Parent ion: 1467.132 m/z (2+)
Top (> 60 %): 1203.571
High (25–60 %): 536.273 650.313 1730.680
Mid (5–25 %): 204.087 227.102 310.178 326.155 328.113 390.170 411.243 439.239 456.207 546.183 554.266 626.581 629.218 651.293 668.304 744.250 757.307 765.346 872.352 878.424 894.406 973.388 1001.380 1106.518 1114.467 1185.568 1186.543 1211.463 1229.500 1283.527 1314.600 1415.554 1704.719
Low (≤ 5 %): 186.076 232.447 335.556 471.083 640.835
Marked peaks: none made
Suggested sequence: none found
Precursor neutral mass: 2932.249 Da

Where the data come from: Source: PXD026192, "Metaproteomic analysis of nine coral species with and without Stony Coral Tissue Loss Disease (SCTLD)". Sample details: organism: Pseudodiploria clivosa; material: coral nubbin (tissue with skeleton). Enzymatic digestion was performed using trypsin. Instrument | Orbitrap Fusion Lumos.